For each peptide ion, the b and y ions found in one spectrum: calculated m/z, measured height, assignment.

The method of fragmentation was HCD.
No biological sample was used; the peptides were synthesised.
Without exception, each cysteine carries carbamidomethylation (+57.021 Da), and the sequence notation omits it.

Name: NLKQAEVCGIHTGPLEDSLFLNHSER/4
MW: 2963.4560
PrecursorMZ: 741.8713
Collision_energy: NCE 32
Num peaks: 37
175.12 51 y1
228.13 41 b2
264.63 18 y4²⁺
304.16 9 y2
321.65 30 y5²⁺
356.23 14 b3
378.19 21 y6²⁺
391.19 39 y3
451.73 45 y7²⁺
484.29 23 b4
508.27 9 y8²⁺
528.25 43 y4
551.79 15 y9²⁺
555.32 8 b5
617.97 9 y16³⁺
625.82 11 b11²⁺
642.30 100 y5
676.34 9 b12²⁺
684.37 20 b6
704.85 16 b13²⁺
728.02 6 y19³⁺
737.37 9 b20³⁺
755.38 90 y6
778.89 16 y13²⁺
807.40 29 y14²⁺
809.92 12 b15²⁺
857.92 15 y15²⁺
874.44 8 b16²⁺
902.45 78 y7
926.45 21 y16²⁺
931.96 10 b17²⁺
1011.51 9 y18²⁺
1015.53 15 y8
1102.56 16 y9
1113.57 12 b10
1217.59 9 y10
1346.63 8 y11

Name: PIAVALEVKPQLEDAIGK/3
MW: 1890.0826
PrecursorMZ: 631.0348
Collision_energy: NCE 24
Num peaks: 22
147.11 9 y1
159.11 2 y3²⁺
204.13 8 y2
211.14 43 b2
282.18 32 b3
381.25 19 b4
388.26 4 y4
452.29 10 b5
485.76 13 y9²⁺
549.81 7 y10²⁺
599.35 16 y11²⁺
663.87 13 y12²⁺
694.41 7 b7
720.41 29 y13²⁺
745.41 5 y7
752.42 3 b14²⁺
755.93 46 y14²⁺
793.48 6 b8
805.46 25 y15²⁺
840.98 100 y16²⁺
897.52 12 y17²⁺
970.52 11 y9

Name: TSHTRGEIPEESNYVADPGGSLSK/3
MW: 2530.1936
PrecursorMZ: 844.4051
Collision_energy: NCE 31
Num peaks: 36
147.11 3 y1
189.09 1 b2
234.14 6 y2
323.18 2 y7²⁺
326.15 3 b3
347.23 4 y3
385.18 4 b7²⁺
434.26 3 y4
441.73 7 b8²⁺
490.25 4 b9²⁺
491.28 3 y5
548.30 3 y6
554.77 6 b10²⁺
583.29 3 b5
619.29 9 b11²⁺
640.32 1 b6
645.36 100 y7
662.81 6 b12²⁺
712.34 4 y14²⁺
719.83 9 b13²⁺
760.38 13 y8
769.36 25 b7
801.36 8 b14²⁺
825.39 2 y16²⁺
831.42 32 y9
850.90 2 b15²⁺
882.44 56 b8
930.49 20 y10
1093.55 7 y11
1103.53 1 y21²⁺
1108.54 5 b10
1207.60 2 y12
1237.58 5 b11
1294.63 2 y13
1324.61 2 b12
1438.66 3 b13

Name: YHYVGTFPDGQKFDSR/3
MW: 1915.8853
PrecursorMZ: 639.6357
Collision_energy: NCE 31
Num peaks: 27
175.12 3 y1
262.15 70 y2
301.13 100 b2
326.67 3 y5²⁺
377.18 4 y3
419.21 16 y7²⁺
464.19 39 b3
476.73 2 y8²⁺
524.25 15 y4
525.25 39 y9²⁺
563.26 6 b4
598.79 12 y10²⁺
620.28 3 b5
649.31 1 y11²⁺
652.34 12 y5
677.82 28 y12²⁺
721.33 6 b6
727.36 22 y13²⁺
808.89 31 y14²⁺
828.38 3 b14²⁺
837.42 17 y7
868.40 7 b7
952.45 11 y8
1049.50 54 y9
1080.48 1 b9
1196.57 6 y10
1354.64 6 y12

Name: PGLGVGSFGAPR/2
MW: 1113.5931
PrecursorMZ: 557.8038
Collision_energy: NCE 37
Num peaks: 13
155.08 100 b2
175.12 54 y1
268.17 40 b3
272.17 24 y2
325.19 39 b4
424.26 9 b5
547.30 11 y5
634.33 14 y6
691.35 95 y7
790.42 32 y8
847.44 79 y9
960.53 20 y10
1017.55 65 y11

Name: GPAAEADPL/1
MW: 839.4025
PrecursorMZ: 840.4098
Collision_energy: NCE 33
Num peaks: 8
155.08 36 b2
226.12 81 b3
229.15 100 y2
297.16 58 b4
344.18 12 y3
426.20 43 b5
497.24 33 b6
612.26 47 b7

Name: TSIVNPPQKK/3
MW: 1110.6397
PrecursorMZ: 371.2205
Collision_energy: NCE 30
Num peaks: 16
147.11 4 y1
189.09 14 b2
250.66 1 y4²⁺
275.21 6 y2
299.19 19 y5²⁺
302.17 3 b3
356.21 7 y6²⁺
401.24 1 b4
403.27 2 y3
405.75 9 y7²⁺
462.29 3 y8²⁺
500.32 30 y4
505.80 1 y9²⁺
597.37 100 y5
711.41 32 y6
810.48 17 y7

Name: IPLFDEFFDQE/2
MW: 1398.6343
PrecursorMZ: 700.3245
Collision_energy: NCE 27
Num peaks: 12
148.06 44 y1
211.14 10 b2
276.12 20 y2
324.23 4 b3
391.15 16 y3
471.30 7 b4
586.32 13 b5
715.37 40 b6
862.43 100 b7
1009.50 42 b8
1124.53 63 b9
1252.59 13 b10

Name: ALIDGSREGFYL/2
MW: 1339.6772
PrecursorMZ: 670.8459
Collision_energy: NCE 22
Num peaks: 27
132.10 9 y1
185.13 60 b2
295.17 72 y2
298.21 26 b3
413.24 17 b4
442.23 4 y3
450.23 2 b9²⁺
464.73 1 y8²⁺
470.26 3 b5
522.24 1 y9²⁺
523.77 21 b10²⁺
557.29 3 b6
578.79 84 y10²⁺
605.30 49 b11²⁺
628.30 6 y5
635.33 8 y11²⁺
713.39 12 b7
784.40 8 y6
842.44 9 b8
871.43 9 y7
899.46 10 b9
928.45 41 y8
1043.48 100 y9
1046.53 96 b10
1156.56 54 y10
1209.59 14 b11
1269.65 1 y11